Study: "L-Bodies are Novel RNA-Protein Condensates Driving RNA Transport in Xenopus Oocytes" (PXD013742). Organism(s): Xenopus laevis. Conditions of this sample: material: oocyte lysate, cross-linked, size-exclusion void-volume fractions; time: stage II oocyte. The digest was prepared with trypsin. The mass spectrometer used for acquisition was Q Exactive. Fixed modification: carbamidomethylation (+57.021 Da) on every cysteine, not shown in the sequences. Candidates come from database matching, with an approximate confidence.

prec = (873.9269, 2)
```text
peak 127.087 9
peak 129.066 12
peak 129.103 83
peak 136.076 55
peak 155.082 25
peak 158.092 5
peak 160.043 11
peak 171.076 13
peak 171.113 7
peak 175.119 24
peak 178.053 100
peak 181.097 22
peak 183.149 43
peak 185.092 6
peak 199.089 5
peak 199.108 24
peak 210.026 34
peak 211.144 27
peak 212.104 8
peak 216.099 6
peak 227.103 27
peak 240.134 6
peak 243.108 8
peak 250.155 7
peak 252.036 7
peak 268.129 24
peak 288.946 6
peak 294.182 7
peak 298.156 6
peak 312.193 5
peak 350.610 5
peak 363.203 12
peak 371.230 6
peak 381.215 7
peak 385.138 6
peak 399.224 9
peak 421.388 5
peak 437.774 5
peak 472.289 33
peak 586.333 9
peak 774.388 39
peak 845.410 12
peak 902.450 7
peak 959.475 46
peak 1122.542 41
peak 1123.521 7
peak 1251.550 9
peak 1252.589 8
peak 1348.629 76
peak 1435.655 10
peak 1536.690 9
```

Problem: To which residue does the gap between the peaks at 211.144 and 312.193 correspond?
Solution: Observed difference: 101.049. Matching residue: threonine (T). Residue mass: 101.048.

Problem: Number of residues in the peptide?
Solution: Its length is 16 residues.

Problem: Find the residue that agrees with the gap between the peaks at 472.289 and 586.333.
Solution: A difference of 114.044 is observed; it matches asparagine (N), residue mass 114.043.

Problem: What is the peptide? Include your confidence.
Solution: LPTSPEYGQGMNPISR
Confidence in the match: 99%

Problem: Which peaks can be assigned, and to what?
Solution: 136.08 is Imm-Y | 158.09 is y1-NH3 | 171.11 is internal PT-CO | 175.12 is y1 | 181.10 is internal PT-H2O | 183.15 is a2 | 185.09 is internal SP | 199.11 is internal PT | 211.14 is b2 | 212.10 is internal NP | 227.10 is internal PE | 243.11 is internal GQG | 294.18 is b3-H2O | 312.19 is b3 | 371.23 is a4 | 381.22 is b4-H2O | 399.22 is b4 | 472.29 is y4 | 586.33 is y5 | 774.39 is y7 | 845.41 is b8 | 902.45 is y8 | 959.48 is y9 | 1122.54 is y10 | 1348.63 is y12 | 1435.66 is y13 | 1536.69 is y14